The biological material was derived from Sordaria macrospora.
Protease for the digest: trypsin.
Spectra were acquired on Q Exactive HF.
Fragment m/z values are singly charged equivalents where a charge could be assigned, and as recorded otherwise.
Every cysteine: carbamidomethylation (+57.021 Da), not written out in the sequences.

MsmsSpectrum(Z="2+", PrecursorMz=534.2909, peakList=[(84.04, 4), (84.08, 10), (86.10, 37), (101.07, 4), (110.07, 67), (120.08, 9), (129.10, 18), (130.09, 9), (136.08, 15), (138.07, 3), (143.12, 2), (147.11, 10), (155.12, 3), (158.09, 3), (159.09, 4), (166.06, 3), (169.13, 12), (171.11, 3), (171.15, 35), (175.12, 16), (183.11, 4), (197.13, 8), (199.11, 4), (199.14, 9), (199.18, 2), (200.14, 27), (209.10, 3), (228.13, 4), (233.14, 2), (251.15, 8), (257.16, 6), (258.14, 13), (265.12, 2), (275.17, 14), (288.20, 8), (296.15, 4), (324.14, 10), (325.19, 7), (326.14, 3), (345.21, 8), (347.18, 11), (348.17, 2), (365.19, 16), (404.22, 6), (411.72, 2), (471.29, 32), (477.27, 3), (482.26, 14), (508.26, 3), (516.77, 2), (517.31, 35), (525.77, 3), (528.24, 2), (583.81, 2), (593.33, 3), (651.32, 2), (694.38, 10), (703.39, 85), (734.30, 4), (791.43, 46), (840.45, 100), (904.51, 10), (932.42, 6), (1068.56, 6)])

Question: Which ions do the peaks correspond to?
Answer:
  175.12 y1
  404.22 y3
  517.31 y4
  703.39 y5
  840.45 y6
  477.27 y7++
  228.13 b2
  365.19 b3
  158.09 y1-NH3
  411.72 y6-H2O++
  347.18 b3-H2O
  348.17 b3-NH3
  200.14 a2
  251.15 int(LH)
  296.15 int(HW-CO)
  324.14 int(HW)
  84.04 imm(Q-NH3)
  86.10 imm(L/I)
  101.07 imm(Q)
  110.07 imm(H)
  159.09 imm(W)

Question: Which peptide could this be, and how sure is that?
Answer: NLHWLQTR
Probability: 99%

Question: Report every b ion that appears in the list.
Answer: b2 and b3.

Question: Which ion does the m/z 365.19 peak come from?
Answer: The peak at m/z 365.19 belongs to b3, i.e. the first 3 residues (NLH), charge 1+.

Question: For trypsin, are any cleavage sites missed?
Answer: None were missed.

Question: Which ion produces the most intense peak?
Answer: That's y6 at m/z 840.45, in other words the last 6 residues (HWLQTR), charge 1+.